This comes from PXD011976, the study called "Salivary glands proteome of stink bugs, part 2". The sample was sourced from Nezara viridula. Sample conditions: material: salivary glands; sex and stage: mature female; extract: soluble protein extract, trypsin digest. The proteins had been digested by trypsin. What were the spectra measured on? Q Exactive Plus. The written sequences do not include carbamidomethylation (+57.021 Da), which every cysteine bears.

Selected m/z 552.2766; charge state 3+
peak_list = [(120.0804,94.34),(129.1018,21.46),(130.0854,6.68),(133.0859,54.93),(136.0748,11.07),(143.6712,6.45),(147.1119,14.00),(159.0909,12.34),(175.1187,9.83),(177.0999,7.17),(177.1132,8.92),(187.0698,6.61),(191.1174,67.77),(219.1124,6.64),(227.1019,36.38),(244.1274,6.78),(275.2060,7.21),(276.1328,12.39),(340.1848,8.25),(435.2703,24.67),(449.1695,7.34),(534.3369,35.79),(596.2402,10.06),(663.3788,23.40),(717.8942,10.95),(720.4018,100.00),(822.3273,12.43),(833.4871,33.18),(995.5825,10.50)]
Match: MSTEFPEIGEVFIR (very high, 99%)
Modifications: none; Monoisotopic mass: 1653.8072 Da; Error: +0.4 ppm; Cleavages seen: 8 of 13; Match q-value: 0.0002; Protein: TraB domain-containing protein (NEZAVI_LOCUS13166, A0A9P0MUE7); Protein's organism: Nezara viridula; Measured neutral mass: 1653.808 Da; Order not fixed by the main ion series: M1-E4, P6-E7, F12-I13
Marked peaks: 175.12: y1, 435.27: y3, 534.34: y4, 663.38: y5, 720.40: y6, 833.49: y7, 449.17: b4, 596.24: b5, 822.33: b7, 187.07: internal GE, 227.10: internal PE, 340.18: internal PEI, 120.08: immonium F